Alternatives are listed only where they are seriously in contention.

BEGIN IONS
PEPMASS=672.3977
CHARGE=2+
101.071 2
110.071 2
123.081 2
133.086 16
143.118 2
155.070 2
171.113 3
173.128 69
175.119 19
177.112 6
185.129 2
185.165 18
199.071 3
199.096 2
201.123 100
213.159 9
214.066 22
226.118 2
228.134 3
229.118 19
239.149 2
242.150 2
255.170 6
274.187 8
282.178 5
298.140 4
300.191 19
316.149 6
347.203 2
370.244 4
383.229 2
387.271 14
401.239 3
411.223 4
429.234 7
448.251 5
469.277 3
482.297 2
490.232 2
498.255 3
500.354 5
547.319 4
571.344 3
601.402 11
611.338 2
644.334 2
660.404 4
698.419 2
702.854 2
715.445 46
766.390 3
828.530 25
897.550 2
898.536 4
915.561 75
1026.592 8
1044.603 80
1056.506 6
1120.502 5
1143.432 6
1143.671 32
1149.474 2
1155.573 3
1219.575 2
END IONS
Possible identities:
1. SLVESINTIIVR 99%
Chemical formula: C59H106N16O19
Theoretical neutral mass: 1342.7820 Da
Precursor mass error: -0.9 ppm
Bonds covered: 10 of 11
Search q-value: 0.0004
Precursor neutral mass: 1342.781 Da
What each peak is: 175.12 [y1], 274.19 [y2], 387.27 [y3], 500.35 [y4], 601.40 [y5], 715.45 [y6], 828.53 [y7], 915.56 [y8], 1044.60 [y9], 1143.67 [y10], 201.12 [b2], 300.19 [b3], 429.23 [b4], 370.24 [y3-NH3], 698.42 [y6-NH3], 897.55 [y8-H2O], 898.54 [y8-NH3], 1026.59 [y9-H2O], 282.18 [b3-H2O], 411.22 [b4-H2O], 498.26 [b5-H2O], 611.34 [b6-H2O], 173.13 [a2], 401.24 [a4], 185.17 [internal LV-CO], 213.16 [internal LV], 228.13 [internal IN], 229.12 [internal VE], 298.14 [internal VES-H2O], 316.15 [internal VES]

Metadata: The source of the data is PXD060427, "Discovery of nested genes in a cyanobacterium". The sample was obtained from Synechocystis sp. PCC 6803. The study combined ribosome profiling and deep proteomics to identify nested genes in the cyanobacterium Synechocystis sp. PCC 6803. FLAG-tagged proteins, including nested-gene products and their host-gene products, with sfGFP-FLAG as control, were expressed from a rhamnose-inducible plasmid and subjected to anti-FLAG co-immunoprecipitation in triplicate. Sample conditions: strain: PCC 6803 wild type; material: cells; genotype: wild type carrying rhamnose-inducible FLAG-tagged protein plasmid; medium: CD medium, high-density cultivation; time: 24 h after rhamnose induction; extract: anti-FLAG co-immunoprecipitation eluate. Proteolysis: trypsin. Note that the instrument was Q Exactive HF. These are deconvoluted peaks, so an ion of higher charge, the precursor included, can appear at its 1+ m/z.